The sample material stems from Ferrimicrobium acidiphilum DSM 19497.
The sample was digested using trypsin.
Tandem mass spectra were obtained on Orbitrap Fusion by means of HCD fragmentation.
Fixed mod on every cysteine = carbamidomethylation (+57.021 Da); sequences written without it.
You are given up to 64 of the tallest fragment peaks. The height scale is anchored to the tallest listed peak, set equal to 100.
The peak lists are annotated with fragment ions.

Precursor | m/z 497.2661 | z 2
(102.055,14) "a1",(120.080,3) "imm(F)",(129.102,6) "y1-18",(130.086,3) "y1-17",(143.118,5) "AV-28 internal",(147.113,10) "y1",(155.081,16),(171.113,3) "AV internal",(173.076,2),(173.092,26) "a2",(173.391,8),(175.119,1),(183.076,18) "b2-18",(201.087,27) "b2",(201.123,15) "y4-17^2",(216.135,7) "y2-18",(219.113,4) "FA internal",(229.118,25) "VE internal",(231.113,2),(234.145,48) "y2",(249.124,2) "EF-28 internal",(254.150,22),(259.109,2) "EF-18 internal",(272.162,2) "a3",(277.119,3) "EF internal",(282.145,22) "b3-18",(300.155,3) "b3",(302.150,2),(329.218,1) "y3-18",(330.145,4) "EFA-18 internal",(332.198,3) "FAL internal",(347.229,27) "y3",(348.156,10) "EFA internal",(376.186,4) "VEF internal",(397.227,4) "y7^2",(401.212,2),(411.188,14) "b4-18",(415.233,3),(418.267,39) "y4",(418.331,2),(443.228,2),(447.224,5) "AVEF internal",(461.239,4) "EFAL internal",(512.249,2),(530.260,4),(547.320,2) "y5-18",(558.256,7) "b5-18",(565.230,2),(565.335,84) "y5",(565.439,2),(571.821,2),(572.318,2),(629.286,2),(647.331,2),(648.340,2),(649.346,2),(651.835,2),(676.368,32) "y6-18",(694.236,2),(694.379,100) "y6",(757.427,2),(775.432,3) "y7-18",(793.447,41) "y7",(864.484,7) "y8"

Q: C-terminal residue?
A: K = lysine.

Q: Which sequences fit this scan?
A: EAVEFALSK
Estimated confidence: secure, 99%

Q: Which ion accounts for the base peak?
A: It is y6 at m/z 694.379: the last 6 residues (EFALSK), charge 1+.